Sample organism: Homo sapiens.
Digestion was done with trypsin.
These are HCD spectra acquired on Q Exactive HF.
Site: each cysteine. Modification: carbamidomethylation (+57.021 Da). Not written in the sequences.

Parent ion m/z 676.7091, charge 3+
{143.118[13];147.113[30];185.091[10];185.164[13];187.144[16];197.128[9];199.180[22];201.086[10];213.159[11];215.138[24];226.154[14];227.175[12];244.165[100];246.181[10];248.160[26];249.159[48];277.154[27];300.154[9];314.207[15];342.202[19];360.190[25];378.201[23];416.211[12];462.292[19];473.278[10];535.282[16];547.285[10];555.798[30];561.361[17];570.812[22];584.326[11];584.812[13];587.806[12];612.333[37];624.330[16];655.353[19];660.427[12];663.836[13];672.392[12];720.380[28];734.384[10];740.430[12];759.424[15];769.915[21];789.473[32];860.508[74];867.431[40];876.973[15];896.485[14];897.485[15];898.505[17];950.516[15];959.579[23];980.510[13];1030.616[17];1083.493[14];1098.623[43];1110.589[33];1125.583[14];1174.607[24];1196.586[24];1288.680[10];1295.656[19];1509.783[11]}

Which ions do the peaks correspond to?
860.508 y(8)+; 612.333 b(6)+; 789.473 y(7)+; 147.113 y(1)+; 248.160 y(2)+; 959.579 y(9)+; 462.292 y(4)+; 561.361 y(5)+; 1030.616 y(10)+; 535.282 b(10)++; 314.207 internal VTI; 950.516 y(18)++; 980.510 b(9)-H2O+; 584.812 b(11)++; 416.211 b(4)+; 660.427 y(6)+; 740.430 b(7)+; 734.384 b(14)++; 1288.680 y(12)+; 300.154 internal EAV

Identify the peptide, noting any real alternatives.
KAESPVKEEAVAEVVTITK
P(correct): 99%

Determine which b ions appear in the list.
b4, b6, b7, b10, b11 and b14.

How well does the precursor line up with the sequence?
Calculated m/z 676.7123 implies an error of -4.7 ppm.

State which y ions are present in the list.
y1, y2, y4, y5, y6, y7, y8, y9, y10, y12 and y18.